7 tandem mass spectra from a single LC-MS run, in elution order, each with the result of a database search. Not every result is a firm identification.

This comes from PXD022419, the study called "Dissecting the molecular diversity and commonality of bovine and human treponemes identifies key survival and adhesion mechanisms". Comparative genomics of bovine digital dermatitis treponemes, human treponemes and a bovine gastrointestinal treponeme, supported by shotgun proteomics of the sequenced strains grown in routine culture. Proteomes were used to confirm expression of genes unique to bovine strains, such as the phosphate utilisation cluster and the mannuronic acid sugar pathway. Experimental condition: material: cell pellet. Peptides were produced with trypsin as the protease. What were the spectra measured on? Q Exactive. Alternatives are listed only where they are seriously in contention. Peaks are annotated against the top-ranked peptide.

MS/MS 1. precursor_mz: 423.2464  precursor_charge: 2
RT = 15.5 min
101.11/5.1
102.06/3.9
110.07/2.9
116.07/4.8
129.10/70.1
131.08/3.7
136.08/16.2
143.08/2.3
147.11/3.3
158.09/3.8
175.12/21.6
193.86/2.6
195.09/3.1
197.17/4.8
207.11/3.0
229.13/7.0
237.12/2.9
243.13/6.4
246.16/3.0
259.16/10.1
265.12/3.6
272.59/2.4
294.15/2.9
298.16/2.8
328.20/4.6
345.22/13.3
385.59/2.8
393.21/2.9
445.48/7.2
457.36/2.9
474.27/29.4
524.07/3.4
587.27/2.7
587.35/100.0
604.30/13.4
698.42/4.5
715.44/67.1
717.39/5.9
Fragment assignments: none
Likeliest peptide: no peptide assigned

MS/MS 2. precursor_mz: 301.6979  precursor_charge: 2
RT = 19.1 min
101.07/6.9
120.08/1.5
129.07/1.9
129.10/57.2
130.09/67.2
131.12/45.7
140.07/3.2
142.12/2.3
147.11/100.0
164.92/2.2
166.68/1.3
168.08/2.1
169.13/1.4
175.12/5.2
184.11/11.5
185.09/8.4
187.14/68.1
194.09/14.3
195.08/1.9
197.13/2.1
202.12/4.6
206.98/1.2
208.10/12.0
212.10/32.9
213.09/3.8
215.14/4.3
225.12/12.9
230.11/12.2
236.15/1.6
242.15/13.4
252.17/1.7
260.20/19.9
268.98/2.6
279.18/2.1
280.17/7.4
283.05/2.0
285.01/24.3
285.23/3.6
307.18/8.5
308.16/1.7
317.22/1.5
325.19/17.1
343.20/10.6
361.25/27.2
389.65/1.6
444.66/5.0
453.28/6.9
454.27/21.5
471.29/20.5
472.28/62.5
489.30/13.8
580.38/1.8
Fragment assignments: none
Likeliest peptide: none found

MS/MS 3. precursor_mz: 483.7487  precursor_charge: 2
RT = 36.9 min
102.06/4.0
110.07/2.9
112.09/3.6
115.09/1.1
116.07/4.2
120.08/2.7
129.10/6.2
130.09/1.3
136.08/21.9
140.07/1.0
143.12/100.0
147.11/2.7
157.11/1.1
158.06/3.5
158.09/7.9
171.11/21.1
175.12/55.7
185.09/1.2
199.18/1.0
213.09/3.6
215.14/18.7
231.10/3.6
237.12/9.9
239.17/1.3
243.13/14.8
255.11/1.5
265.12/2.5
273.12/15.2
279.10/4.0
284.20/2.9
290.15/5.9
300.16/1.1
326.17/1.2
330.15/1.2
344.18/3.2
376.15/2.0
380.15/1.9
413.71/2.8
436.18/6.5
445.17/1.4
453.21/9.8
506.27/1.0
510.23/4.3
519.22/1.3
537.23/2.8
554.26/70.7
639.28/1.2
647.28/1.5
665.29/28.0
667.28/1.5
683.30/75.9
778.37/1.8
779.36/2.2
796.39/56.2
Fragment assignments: 175.12 -> y1 +R, 290.15 -> y2 +D, 453.21 -> y3 +Y, 554.26 -> y4 +T, 683.30 -> y5 +E, 796.39 -> y6 +I, 171.11 -> b2 +GI, 284.20 -> b3 +I, 157.11 -> y1-H2O, 158.09 -> y1-NH3, 273.12 -> y2-NH3, 436.18 -> y3-NH3, 537.23 -> y4-NH3, 665.29 -> y5-H2O, 778.37 -> y6-H2O, 779.36 -> y6-NH3, 143.12 -> a2, 213.09 -> int(ET-H2O), 215.14 -> int(IE-CO), 231.10 -> int(ET), 237.12 -> int(TY-CO), 243.13 -> int(IE), 265.12 -> int(TY), 279.10 -> int(YD), 326.17 -> int(IET-H2O), 344.18 -> int(IET), 380.15 -> int(TYD), 102.06 -> E immonium, 112.09 -> R-NH3 immonium, 136.08 -> Y immonium
Likeliest peptide: GIIETYDR
Assignment confidence: 0.95
Elemental formula: C42H67N11O15 | Intensity explained: 92% | Cleavages seen: 6 of 7 | Stretches of unproven order: G1-I2

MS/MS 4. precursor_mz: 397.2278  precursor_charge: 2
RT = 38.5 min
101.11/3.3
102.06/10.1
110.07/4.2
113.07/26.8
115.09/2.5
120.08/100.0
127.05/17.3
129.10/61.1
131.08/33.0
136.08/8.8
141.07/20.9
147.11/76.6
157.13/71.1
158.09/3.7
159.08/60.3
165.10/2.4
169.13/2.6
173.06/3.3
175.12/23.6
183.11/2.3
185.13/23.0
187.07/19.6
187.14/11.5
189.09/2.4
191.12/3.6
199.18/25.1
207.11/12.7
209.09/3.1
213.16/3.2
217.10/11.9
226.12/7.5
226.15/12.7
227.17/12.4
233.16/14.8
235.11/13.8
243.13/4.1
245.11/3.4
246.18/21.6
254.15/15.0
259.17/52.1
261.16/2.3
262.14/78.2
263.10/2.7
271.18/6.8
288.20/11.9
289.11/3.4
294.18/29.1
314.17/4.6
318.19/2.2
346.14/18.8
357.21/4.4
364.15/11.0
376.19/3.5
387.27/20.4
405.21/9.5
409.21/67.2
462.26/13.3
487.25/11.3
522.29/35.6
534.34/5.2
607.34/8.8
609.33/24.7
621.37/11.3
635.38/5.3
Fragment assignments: 147.11 -> y1 +K, 262.14 -> y2 +D, 409.21 -> y3 +F, 522.29 -> y4 +I, 635.38 -> y5 +I, 318.19 -> y5 2+, 159.08 -> b2 +GT, 129.10 -> y1-H2O, 245.11 -> y2-NH3, 141.07 -> b2-H2O, 254.15 -> b3-H2O, 131.08 -> a2, 199.18 -> int(II-CO), 227.17 -> int(II), 233.16 -> int(IF-CO), 235.11 -> int(FD-CO), 261.16 -> int(IF), 263.10 -> int(FD), 376.19 -> int(IFD), 101.11 -> K immonium, 120.08 -> F immonium
Likeliest peptide: GTIIFDK
Assignment confidence: 0.85
Elemental formula: C37H60N8O11 | Intensity explained: 53% | Cleavages seen: 5 of 6 | Stretches of unproven order: G1-T2

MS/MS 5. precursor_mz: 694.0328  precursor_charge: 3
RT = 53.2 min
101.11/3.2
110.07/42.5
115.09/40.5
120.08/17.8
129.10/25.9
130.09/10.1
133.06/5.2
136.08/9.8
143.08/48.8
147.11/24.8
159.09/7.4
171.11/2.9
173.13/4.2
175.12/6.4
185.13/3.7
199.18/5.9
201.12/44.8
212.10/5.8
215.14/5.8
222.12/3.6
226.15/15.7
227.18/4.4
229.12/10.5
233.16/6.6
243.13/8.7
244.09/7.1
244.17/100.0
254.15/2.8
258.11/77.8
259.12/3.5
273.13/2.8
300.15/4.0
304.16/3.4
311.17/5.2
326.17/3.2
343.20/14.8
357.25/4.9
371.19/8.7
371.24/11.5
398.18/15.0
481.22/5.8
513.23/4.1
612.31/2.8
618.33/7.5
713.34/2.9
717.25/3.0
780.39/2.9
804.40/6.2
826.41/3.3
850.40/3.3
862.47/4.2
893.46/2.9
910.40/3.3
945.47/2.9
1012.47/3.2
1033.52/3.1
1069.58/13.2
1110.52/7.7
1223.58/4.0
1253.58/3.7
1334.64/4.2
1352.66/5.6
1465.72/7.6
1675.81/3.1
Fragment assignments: none
Likeliest peptide: unknown

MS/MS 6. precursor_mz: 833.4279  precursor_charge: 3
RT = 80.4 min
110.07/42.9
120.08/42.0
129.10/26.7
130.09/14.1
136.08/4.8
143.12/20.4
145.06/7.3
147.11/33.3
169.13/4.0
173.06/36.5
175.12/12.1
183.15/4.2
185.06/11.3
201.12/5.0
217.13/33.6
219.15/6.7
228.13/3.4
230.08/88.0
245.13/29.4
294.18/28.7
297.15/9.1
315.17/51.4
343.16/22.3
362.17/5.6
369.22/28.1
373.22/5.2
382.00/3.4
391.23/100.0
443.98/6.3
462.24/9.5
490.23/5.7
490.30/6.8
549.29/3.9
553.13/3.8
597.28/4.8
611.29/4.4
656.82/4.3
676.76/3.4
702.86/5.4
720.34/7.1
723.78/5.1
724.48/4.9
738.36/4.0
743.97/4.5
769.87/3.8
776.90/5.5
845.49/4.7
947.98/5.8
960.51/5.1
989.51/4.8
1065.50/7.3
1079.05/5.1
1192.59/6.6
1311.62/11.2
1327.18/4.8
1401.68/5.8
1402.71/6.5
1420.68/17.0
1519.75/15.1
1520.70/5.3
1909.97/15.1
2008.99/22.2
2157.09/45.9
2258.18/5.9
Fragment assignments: none
Likeliest peptide: unidentified

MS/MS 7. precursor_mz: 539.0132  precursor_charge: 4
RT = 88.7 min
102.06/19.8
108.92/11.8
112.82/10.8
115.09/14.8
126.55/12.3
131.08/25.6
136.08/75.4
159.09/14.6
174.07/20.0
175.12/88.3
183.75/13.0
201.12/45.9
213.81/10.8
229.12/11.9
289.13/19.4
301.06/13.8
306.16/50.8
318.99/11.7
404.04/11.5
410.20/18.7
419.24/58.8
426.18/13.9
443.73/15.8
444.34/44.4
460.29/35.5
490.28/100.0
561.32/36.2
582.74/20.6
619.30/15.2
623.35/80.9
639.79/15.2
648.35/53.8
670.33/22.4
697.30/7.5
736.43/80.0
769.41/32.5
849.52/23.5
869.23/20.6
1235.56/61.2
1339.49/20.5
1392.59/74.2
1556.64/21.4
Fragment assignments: none
Likeliest peptide: no confident match
A peptide near this m/z would explain some peaks: TPASAIEVLLYTIAR [z=3] - 175.12 -> y1, 460.29 -> y4, 623.35 -> y5, 736.43 -> y6, 769.41 -> b8, 849.52 -> y7